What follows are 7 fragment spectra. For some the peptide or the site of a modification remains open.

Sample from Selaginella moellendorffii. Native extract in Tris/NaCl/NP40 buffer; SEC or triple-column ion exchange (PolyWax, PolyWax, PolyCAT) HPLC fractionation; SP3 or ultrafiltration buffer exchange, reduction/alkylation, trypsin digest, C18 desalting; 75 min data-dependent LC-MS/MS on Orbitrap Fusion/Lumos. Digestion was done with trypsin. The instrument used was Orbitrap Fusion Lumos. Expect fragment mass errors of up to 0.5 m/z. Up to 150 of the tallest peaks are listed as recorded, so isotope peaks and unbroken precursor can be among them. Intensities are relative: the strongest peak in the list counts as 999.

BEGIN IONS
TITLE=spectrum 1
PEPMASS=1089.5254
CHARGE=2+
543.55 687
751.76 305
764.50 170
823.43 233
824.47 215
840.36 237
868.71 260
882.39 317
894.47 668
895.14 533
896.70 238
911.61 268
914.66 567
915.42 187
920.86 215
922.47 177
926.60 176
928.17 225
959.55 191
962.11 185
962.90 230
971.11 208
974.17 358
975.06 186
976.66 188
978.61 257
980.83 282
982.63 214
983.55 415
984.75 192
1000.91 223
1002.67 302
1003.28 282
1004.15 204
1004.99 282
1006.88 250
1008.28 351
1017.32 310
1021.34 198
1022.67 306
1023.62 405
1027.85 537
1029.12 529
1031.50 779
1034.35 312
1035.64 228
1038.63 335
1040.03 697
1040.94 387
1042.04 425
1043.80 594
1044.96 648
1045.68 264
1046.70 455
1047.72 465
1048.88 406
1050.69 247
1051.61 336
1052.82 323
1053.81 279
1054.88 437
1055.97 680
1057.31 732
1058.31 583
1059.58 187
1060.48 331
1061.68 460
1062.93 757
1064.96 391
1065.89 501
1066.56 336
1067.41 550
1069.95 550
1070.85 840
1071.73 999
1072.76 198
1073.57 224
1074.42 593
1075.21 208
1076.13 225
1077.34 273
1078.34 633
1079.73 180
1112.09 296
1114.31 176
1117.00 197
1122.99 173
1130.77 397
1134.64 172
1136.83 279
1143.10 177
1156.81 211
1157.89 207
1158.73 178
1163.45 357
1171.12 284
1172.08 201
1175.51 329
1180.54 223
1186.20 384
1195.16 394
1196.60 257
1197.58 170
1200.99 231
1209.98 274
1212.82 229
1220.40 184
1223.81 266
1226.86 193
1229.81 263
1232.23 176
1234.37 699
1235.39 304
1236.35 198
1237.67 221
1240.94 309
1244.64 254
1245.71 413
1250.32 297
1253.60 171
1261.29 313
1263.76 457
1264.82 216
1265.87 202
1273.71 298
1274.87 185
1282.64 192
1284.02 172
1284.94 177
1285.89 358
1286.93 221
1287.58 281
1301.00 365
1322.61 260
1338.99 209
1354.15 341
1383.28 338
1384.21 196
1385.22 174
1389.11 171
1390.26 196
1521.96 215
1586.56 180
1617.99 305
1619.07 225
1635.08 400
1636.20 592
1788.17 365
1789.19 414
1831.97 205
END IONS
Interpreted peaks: -
Best candidate: unidentified

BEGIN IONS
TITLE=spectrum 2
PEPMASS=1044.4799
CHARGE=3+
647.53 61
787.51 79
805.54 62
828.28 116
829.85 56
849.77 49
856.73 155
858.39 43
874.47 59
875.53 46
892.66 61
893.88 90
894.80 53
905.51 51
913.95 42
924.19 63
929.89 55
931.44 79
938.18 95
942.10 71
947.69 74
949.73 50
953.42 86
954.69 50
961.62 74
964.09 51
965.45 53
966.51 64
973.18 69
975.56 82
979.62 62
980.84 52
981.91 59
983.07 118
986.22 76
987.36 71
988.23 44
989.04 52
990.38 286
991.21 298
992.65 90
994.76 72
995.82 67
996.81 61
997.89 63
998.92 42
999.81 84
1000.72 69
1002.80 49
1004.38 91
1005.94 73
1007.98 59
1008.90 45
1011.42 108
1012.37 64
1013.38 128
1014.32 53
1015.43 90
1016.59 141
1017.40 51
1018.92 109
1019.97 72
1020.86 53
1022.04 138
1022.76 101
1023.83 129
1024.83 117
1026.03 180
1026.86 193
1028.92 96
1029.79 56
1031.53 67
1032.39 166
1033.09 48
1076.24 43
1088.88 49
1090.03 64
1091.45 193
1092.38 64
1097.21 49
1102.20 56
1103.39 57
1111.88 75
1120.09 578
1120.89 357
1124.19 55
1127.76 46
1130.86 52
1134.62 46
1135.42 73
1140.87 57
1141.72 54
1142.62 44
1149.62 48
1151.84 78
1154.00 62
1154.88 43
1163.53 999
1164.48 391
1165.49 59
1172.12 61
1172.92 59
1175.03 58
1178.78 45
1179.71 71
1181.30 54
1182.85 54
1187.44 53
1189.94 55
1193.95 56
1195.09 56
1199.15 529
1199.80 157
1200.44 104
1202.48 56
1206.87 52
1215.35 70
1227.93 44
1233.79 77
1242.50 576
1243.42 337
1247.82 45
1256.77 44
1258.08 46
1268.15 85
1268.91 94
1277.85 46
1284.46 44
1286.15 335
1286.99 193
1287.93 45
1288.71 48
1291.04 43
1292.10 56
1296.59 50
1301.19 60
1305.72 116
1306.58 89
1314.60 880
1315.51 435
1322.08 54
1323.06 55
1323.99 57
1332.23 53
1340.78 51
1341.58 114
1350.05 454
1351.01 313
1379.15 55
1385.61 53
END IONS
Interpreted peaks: -
Best candidate: no reliable match

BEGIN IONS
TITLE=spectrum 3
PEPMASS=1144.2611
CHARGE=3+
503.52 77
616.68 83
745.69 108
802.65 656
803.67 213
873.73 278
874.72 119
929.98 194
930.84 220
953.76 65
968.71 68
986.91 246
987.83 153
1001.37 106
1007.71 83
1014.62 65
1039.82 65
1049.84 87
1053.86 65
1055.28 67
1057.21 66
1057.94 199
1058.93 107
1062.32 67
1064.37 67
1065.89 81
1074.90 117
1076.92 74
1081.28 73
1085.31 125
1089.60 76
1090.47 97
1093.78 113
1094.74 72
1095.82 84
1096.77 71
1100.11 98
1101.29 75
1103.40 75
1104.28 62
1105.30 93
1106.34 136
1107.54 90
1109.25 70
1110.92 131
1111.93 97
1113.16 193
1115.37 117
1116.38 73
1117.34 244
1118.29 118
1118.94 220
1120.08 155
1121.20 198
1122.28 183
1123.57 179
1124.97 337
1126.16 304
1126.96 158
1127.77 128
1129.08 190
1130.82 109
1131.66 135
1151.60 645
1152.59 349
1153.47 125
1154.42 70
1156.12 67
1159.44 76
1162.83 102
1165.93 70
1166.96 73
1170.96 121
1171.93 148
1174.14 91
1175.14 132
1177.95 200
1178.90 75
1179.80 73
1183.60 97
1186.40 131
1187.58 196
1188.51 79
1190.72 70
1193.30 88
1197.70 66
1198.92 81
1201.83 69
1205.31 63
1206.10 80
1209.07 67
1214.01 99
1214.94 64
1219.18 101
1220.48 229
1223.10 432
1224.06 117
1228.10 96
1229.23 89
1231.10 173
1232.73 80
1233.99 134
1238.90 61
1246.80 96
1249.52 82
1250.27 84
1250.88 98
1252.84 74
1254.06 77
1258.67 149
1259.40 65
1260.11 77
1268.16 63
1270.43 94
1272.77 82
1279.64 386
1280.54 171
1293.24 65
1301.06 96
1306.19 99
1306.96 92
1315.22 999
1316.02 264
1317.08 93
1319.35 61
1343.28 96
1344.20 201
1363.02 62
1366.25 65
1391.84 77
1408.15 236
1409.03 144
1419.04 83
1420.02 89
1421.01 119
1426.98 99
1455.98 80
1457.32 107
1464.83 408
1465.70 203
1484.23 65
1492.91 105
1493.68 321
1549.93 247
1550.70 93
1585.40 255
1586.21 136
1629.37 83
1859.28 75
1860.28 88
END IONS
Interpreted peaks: y5 at 503.52, y6 +L at 616.68, y7 +E at 745.69, y8 +G at 802.65, y9 +A at 873.73, y10 +I at 986.91, y11 +A at 1057.94, y12 +L at 1170.96, y19^2+ at 953.76, y23^2+ at 1198.92, b12 at 1363.02, b18^2+ at 1001.37, b19^2+ +F at 1074.90, b22^2+ +LLA at 1223.10, b23^2+ +I at 1279.64, b24^2+ +A at 1315.22, b27^2+ +GEL at 1464.83, b28^2+ +G at 1493.68, y10-H2O at 968.71, y11-H2O at 1039.82, y8 iso1 at 803.67, y10 iso1 at 987.83, y11 iso1 at 1058.93
Best candidate: YLQIPSVHPN(deam)PDYSATTDFLLAIAGELGLASR (prob. 0.85); alternatively anything else (prob. 0.15)
Mods: deamidation on N10
Elemental formula: C156H240N38O49
Precursor error: +4.6 ppm

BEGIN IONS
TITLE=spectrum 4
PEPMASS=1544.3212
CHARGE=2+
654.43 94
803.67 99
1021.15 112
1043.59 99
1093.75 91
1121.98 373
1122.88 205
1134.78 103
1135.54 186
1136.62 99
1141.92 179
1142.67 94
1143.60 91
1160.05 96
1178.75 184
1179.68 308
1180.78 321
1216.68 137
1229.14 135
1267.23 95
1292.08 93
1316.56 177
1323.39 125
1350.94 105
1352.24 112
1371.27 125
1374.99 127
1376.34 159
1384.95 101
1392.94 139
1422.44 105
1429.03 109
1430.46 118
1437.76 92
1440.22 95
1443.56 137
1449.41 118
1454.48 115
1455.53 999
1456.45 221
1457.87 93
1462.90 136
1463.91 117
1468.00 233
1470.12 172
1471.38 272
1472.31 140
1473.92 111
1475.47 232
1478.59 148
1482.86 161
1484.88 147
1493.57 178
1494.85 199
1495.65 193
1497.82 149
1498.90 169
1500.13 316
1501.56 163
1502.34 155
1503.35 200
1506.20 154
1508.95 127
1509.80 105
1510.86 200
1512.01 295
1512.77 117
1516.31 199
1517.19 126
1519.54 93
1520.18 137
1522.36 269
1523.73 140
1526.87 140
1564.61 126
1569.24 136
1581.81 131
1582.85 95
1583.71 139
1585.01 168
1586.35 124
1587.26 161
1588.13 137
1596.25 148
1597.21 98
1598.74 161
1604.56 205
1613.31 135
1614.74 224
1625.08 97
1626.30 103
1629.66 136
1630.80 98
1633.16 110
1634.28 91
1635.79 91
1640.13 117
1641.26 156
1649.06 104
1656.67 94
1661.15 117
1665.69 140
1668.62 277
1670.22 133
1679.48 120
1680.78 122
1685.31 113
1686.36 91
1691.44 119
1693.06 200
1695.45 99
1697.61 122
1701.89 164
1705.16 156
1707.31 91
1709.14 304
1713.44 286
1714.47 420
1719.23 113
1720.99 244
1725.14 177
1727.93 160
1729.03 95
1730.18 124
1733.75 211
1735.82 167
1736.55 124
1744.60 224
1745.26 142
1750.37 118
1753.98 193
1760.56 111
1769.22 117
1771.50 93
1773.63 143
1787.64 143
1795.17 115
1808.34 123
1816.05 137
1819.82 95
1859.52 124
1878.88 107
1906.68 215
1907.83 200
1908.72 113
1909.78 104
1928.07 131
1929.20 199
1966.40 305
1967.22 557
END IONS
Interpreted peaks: -
Best candidate: none found

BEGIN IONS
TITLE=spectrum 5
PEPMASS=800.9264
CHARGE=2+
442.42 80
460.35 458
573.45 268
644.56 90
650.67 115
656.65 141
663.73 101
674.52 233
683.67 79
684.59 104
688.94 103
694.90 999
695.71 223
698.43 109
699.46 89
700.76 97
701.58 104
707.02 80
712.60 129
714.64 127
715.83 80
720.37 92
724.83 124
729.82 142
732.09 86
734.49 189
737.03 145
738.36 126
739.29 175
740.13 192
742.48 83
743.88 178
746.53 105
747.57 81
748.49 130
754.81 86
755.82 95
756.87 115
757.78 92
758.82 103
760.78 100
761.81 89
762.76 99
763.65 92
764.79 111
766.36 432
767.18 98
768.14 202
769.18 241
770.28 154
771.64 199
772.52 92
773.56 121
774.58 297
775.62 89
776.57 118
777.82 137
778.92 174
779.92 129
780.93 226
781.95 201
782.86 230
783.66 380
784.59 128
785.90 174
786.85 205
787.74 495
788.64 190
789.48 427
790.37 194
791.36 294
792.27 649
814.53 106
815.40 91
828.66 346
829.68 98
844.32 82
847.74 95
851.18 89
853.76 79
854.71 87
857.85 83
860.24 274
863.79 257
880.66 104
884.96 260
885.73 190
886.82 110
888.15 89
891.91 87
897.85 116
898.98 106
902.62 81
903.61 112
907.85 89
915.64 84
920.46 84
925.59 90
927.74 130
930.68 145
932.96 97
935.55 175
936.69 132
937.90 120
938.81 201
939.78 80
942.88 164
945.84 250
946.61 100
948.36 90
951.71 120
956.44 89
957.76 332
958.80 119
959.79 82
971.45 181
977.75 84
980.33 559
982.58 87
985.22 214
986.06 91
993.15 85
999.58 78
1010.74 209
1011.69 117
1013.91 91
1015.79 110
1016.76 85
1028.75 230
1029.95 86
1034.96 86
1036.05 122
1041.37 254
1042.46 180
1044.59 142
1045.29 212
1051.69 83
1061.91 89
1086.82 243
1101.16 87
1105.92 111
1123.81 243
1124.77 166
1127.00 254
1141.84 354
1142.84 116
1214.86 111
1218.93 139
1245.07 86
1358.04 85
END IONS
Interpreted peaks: y4 at 460.35, y5 +L at 573.45, y6 +T at 674.52, y7 +L at 787.74, y9 +GI at 957.76, y10 +E at 1086.82, y11 +Q at 1214.86, b6 at 644.56, b8 +GI at 814.53, b9 +L at 927.74, b10 +T at 1028.75, b11 +L at 1141.84, b7-H2O at 683.67, b10-H2O at 1010.74, b11-H2O at 1123.81, p-H2O^2+ at 792.27, y7 iso1 at 788.64, y9 iso1 at 958.80, b10 iso1 at 1029.95, b11 iso1 at 1142.84
Best candidate: LSGEQEGILTLPTDK (prob. 0.99)
Mods: none
Elemental formula: C69H117N17O26
Precursor error: +1.7 ppm
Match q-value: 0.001
Termini: one end was not made by the enzyme

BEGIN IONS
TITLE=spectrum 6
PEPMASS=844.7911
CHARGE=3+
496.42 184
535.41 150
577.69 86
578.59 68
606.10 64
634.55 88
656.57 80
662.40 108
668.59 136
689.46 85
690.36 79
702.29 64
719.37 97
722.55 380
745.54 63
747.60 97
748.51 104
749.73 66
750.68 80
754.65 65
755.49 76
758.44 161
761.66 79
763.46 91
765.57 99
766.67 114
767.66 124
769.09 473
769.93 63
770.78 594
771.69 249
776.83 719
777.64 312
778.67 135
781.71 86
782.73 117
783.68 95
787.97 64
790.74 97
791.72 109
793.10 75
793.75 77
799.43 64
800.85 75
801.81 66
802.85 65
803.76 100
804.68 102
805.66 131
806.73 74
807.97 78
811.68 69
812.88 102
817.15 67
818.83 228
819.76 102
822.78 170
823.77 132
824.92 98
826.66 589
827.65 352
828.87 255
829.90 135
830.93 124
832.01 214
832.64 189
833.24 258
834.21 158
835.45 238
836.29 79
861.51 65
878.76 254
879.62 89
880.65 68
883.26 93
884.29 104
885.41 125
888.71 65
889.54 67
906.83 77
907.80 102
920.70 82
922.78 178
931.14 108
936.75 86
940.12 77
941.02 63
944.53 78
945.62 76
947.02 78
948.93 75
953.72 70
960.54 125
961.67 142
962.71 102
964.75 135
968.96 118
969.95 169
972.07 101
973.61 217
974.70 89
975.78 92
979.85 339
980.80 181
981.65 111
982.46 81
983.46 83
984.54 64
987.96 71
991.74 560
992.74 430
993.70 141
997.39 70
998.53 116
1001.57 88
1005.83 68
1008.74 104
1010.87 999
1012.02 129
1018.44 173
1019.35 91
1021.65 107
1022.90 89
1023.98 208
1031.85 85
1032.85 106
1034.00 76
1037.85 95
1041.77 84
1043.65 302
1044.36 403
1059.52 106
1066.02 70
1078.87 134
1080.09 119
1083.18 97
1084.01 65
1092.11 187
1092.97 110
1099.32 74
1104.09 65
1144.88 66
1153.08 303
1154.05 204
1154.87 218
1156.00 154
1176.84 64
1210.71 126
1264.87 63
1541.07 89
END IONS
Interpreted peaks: y5 at 668.59, y6 +L at 781.71, y8 +PL at 991.74, y9 +Y at 1154.87, y12^2+ +PWN(deam) at 776.83, y14^2+ +IT at 884.29, y20^2+ at 1153.08, b8 at 765.57, b9 +I at 878.76, b10 +T at 979.85, b14 at 1541.07, b7-H2O at 634.55, b8-H2O at 747.60, b9 iso1 at 879.62, b10 iso1 at 980.80, y8 iso1 at 992.74, y9 iso1 at 1156.00
Best candidate: EPIGVVGLITPWN(deam)YPLLM(ox)STWK with an M+1 precursor (prob. 0.70); alternatively EPIGVVGLITPWNYPLLM(ox)STWK with an M+2 precursor (prob. 0.20)
A deamidated peptide is hard to tell from a heavier isotope of the unmodified one.

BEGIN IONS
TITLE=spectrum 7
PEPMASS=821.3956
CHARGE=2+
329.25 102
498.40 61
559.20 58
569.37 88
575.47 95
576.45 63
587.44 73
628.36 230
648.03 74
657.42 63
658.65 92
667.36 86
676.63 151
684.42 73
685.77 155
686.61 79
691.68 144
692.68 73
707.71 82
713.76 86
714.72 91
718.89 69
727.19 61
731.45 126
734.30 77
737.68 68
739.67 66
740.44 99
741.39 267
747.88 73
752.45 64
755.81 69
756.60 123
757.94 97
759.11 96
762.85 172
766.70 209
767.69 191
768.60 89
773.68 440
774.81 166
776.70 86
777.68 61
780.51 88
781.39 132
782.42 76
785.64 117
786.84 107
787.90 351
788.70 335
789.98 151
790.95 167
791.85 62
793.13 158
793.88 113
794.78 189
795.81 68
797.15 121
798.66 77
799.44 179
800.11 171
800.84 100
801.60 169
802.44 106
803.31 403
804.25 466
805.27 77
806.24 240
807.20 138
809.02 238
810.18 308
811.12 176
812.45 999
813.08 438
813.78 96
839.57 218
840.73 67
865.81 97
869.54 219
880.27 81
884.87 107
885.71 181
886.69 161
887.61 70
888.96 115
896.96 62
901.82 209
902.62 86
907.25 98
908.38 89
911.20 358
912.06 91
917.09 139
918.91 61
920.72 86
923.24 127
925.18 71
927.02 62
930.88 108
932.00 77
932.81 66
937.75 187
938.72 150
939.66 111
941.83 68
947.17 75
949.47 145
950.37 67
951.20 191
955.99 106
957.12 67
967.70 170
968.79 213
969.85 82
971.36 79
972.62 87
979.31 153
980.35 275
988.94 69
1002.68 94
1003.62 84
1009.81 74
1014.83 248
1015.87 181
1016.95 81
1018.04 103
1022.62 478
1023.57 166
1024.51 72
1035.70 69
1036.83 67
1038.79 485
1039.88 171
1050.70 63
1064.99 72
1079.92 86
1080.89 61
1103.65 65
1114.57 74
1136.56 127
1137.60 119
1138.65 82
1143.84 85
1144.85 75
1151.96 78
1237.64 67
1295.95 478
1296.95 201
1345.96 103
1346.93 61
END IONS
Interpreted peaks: y5 at 575.47, y6 +T at 676.63, y7 +Y at 839.57, y8 +Q at 967.70, y9 +A at 1038.79, y12 +GSI at 1295.95, b7 at 803.31, b11 at 1237.64, b2-H2O at 329.25, b5-NH3 at 587.44, b6-H2O at 657.42, b9-NH3 at 1050.70, p-H2O^2+ at 812.45, y7 iso1 at 840.73, y9 iso1 at 1039.88, y12 iso1 at 1296.95
Best candidate: QW(diox)GSIAQYTAVEEK (prob. 0.80); alternatively anything else (prob. 0.20)